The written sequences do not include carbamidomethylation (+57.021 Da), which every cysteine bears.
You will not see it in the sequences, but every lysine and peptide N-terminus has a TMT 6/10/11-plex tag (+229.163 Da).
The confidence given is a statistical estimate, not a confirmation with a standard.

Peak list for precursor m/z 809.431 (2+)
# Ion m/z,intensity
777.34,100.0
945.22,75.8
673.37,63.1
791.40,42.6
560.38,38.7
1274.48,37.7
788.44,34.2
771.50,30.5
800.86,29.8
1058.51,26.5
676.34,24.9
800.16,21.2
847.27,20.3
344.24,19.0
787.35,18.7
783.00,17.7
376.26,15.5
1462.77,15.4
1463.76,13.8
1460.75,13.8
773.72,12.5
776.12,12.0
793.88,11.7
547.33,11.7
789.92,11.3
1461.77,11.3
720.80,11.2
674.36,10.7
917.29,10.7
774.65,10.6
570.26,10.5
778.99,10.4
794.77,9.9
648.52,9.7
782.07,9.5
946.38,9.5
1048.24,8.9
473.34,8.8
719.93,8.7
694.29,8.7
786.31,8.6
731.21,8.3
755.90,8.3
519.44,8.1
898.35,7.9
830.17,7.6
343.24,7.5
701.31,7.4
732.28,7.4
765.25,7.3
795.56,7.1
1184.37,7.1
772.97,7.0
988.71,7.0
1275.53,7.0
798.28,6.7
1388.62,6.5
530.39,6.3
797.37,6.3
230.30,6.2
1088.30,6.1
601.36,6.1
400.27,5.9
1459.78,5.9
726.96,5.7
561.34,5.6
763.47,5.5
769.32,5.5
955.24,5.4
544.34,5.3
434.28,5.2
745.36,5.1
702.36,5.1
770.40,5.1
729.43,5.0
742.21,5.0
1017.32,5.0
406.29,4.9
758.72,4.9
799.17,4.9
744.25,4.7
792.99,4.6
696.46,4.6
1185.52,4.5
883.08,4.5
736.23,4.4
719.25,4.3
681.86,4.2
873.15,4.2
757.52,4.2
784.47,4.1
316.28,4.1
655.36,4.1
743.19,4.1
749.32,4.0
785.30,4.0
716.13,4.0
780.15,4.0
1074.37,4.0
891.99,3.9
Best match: NPEMEDLPSK
Confidence: 99%
Bonds covered: 7 of 9 | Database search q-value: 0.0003 | Protein: Nuclear valosin-containing protein-like (NVL, O15381) | Organism: Homo sapiens | Order not fixed by the main ion series: P2-E3, P8-S9
What each peak is:
  376.26 y1
  560.38 y3
  673.37 y4
  788.44 y5
  1274.48 y9
  344.24 b1
  570.26 b3
  701.31 b4
  945.22 b6
  1058.51 b7
  655.36 y4-H2O
  316.28 a1
  561.34 y3 isotope
  674.36 y4 isotope
  946.38 b6 isotope
  1275.53 y9 isotope

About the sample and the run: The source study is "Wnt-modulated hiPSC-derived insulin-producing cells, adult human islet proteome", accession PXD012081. Organism of origin: Homo sapiens. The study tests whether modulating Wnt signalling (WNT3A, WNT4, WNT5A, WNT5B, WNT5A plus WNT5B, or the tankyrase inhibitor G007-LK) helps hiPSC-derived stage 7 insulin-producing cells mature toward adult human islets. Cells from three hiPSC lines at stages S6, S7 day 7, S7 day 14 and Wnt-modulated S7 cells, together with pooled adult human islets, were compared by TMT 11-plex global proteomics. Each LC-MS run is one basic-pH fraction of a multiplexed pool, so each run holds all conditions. Sample conditions: run type: fraction series; material: hiPSC-derived pancreatic endocrine cells and adult pancreatic islets (mixed in TMT pool); extract: basic pH reversed-phase peptide fraction. The proteins had been digested by trypsin. MS instrument: Orbitrap Fusion | fragmentation: CID. Low-resolution MS/MS; allow 0.5 m/z on fragment masses.